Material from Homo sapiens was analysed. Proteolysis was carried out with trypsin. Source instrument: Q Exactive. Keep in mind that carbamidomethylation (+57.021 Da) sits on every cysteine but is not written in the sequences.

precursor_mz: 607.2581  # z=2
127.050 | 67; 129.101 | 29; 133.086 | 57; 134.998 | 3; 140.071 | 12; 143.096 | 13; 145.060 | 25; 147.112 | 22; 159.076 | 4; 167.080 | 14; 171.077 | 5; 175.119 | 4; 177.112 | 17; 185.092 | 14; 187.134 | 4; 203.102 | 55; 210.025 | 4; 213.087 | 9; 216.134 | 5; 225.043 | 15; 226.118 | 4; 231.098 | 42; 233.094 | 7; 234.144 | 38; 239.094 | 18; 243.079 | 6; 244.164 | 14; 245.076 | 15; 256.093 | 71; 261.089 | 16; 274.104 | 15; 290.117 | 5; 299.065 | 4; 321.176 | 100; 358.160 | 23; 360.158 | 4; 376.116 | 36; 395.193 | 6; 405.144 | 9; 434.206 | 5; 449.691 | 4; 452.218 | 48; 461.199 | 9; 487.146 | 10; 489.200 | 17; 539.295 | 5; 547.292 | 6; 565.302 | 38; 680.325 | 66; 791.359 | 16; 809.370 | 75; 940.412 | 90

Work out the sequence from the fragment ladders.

The 2+ precursor ion, m/z 607.2581, has neutral mass 1212.502 Da.

y ions in order from the C-terminus, measured from water plus a proton (19.018):
y1 147.112: +128.094 = K
y2 234.144: +87.032 = S
y3 321.176: +87.032 = S
y4 452.218: +131.042 = M
y5 565.302: +113.084 = L/I
y6 680.325: +115.023 = D
y7 809.370: +129.045 = E
y8 940.412: +131.042 = M
MH+ minus the last y ion: 273.10 = a gap consistent with C(+57.02) + L/I, or S + W

b series | from N-terminus | start H+ (1.007):
b 145.060: +144.053 = a gap consistent with G + S
b 274.104: +129.044 = E
b 405.144: +131.040 = M

Combined: [144.053]EMEDLMSSK. These steps give only the mass of each gap. Mass does not tell L from I, so L stands for either.

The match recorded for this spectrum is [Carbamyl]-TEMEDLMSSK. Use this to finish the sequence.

144.053 Da is [Carbamyl]-T, whose residues add up to 144.053.
The whole peptide comes to 1212.500 Da, against 1212.502 measured.

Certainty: 0.90
Ion assignments:
y(3) 321.176
y(8) 940.412
y(7) 809.370
b(2)-H2O 256.093
y(6) 680.325
y(4) 452.218
y(2) 234.144
y(5) 565.302
internal MED 376.116
y(1)-H2O 129.101
b(1) 145.060
internal EDL 358.160
y(1) 147.112
internal MEDL 489.200
y(7)-H2O 791.359
internal EM 261.089
b(2) 274.104
internal ED 245.076
b(3) 405.144
internal EM-CO 233.094
y(5)-H2O 547.292
internal EM-H2O 243.079
y(2)-H2O 216.134
y(4)-H2O 434.206
internal DLM 360.158